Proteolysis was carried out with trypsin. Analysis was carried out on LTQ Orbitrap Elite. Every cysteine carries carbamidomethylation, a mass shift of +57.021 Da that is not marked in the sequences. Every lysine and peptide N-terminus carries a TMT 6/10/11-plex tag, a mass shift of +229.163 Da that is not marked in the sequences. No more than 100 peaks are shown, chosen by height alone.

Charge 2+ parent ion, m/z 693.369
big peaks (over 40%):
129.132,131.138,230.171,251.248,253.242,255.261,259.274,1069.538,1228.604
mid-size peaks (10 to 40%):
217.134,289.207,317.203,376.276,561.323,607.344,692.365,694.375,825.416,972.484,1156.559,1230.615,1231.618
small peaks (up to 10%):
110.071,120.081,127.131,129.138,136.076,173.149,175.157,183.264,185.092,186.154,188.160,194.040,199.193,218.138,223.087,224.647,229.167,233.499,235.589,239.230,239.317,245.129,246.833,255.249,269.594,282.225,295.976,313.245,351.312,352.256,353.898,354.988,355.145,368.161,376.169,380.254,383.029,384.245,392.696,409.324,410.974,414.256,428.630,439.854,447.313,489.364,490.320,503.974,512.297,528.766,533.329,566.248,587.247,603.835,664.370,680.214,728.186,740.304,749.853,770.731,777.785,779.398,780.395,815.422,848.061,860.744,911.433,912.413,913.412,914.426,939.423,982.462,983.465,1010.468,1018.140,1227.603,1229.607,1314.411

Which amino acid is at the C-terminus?
Lysine (K)

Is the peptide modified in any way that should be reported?
No.

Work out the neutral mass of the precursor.
1384.723 Da [(m/z − 1.00728) × 2].

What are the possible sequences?
SPFMSCAK, near certain, 99%

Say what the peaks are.
120.081 immonium F, 127.131 reporter, 129.132 reporter, 129.138 reporter, 131.138 reporter, 230.171 intact tag, 289.207 a1, 317.203 b1, 376.169 int PFM, 376.276 y1, 414.256 b2, 447.313 y2, 533.329 a3, 561.323 b3, 607.344 y3, 779.398 b5, 780.395 b5 isotope, 825.416 y5, 911.433 a6, 939.423 b6, 972.484 y6, 982.462 a7, 983.465 a7 isotope, 1010.468 b7, 1069.538 y7

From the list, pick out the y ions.
y1, y2, y3, y5, y6 and y7.

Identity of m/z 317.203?
Assignment for m/z 317.203: b1, i.e. the first residue (S), charge 1+.

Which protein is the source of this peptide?
Zonadhesin (MGAL_10B036615, A0A8B6D481), residues 1438 to 1445.

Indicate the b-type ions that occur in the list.
b1, b2, b3, b5, b6 and b7.